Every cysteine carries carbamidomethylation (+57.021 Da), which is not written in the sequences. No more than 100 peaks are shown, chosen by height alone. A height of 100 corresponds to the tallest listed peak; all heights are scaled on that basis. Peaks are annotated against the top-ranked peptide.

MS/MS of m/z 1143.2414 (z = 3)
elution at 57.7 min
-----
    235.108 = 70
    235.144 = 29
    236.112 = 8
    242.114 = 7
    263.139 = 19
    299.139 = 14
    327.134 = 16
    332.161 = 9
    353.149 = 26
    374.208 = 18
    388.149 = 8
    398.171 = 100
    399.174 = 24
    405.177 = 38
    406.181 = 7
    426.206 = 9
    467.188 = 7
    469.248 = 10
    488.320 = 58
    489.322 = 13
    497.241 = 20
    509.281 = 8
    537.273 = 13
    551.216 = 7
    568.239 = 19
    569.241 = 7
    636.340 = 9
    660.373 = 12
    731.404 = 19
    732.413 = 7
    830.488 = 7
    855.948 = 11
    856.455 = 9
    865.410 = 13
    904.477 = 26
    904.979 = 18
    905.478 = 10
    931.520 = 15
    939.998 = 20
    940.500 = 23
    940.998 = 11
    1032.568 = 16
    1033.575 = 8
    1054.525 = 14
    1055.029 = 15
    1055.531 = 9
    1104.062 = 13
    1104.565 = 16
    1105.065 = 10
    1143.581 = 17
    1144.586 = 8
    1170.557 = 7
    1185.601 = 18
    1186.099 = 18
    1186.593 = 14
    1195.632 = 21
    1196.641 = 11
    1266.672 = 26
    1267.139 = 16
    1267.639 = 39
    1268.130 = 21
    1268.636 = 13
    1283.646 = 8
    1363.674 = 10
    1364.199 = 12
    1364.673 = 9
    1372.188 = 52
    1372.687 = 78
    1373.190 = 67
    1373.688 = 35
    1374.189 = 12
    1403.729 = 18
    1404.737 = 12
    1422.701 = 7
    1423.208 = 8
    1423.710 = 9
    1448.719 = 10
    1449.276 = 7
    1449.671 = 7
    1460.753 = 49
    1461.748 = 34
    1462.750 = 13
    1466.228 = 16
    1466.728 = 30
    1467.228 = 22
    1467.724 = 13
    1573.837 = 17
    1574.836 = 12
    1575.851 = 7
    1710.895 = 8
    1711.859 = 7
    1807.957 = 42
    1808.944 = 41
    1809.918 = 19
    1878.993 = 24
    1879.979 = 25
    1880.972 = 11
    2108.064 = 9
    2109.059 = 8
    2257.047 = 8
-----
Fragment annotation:
488.320: y4
660.373: y6
731.404: y7
931.520: y9
1032.568: y10
1195.632: y11
1266.672: y12
1403.729: y13
1460.753: y14
1573.837: y15
1710.895: y16
855.948: y16^2+
1807.957: y17
904.477: y17^2+
1878.993: y18
939.998: y18^2+
2108.064: y20
1054.525: y20^2+
1104.062: y21^2+
1185.601: y22^2+
1267.139: y23^2+
1372.188: y25^2+
1422.701: y26^2+
1466.228: y27^2+
235.108: b2
398.171: b3
497.241: b4
1363.674: y25-17^2+
469.248: a4
235.144: internal-YV-28
263.139: internal-YV
299.139: internal-YY-28
327.134: internal-YY
374.208: internal-PIY
426.206: internal-YYV
537.273: internal-PIYY
636.340: internal-PIYYV
236.112: b2 13C
399.174: b3 13C
489.322: y4 13C
732.413: y7 13C
856.455: y16^2+ 13C
904.979: y17^2+ 13C
905.478: y17^2+ 13C2
940.500: y18^2+ 13C
940.998: y18^2+ 13C2
1033.575: y10 13C
1055.029: y20^2+ 13C
1055.531: y20^2+ 13C2
1104.565: y21^2+ 13C
1105.065: y21^2+ 13C2
1186.099: y22^2+ 13C
1186.593: y22^2+ 13C2
1196.641: y11 13C
1267.639: y23^2+ 13C
1268.130: y23^2+ 13C2
1268.636: y23^2+ 13C3
1372.687: y25^2+ 13C
1373.190: y25^2+ 13C2
1373.688: y25^2+ 13C3
1404.737: y13 13C
1423.208: y26^2+ 13C
1423.710: y26^2+ 13C2
1461.748: y14 13C
1462.750: y14 13C2
1466.728: y27^2+ 13C
1467.228: y27^2+ 13C2
1467.724: y27^2+ 13C3
1574.836: y15 13C
1575.851: y15 13C2
2109.059: y20 13C
Peptide: AYYVSTPIYYVNDAPHLGHAYTTVAGDVLTR
Certainty: almost certain
Calculated monoisotopic mass: 3426.6885 Da
Share of listed intensity explained: 80%
Cleavages seen: 22 of 30
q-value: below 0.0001
Source protein: Methionine--tRNA ligase (metG, A0ABY6I8N3)
Organism: Streptomyces peucetius
Order not shown by the fragments: A1-Y2, P7-I8, N12-D13, T23-V24, G26-D27, V28-R31

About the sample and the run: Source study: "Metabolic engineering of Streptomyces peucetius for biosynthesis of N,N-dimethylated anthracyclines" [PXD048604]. The sample was taken from Streptomyces peucetius subsp. caesius. Digestion: trypsin. Recorded with HCD fragmentation (instrument: Q Exactive HF).